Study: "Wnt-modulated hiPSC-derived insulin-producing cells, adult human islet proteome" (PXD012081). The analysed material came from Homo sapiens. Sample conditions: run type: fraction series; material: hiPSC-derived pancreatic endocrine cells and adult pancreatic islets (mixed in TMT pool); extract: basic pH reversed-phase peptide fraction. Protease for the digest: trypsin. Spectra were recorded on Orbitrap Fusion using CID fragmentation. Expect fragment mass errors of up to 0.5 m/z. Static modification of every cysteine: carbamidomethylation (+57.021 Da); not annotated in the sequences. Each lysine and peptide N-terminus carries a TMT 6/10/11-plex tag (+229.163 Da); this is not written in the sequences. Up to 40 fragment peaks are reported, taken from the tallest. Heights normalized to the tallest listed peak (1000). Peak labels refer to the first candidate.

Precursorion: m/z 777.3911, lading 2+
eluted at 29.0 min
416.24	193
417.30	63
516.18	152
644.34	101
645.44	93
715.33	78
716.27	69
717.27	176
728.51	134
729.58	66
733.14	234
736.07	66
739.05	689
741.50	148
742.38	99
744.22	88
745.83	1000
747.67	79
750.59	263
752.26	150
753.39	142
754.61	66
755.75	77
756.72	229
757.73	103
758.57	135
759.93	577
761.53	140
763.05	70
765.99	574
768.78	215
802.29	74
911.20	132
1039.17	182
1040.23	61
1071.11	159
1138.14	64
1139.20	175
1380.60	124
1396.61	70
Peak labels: 752.26 is y7+, 416.24 is b2+, 644.34 is b4+, 715.33 is b5+, 802.29 is b6+, 417.30 is b2+ isotope
Call: ADVEASPGNPPDR
How sure: 90%
Formula: C62[13C]4H105N18[15N]O24
Calculated monoisotopic mass: 1552.7684 Da
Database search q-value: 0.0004
Species: Homo sapiens
Neutral mass: 1552.768 Da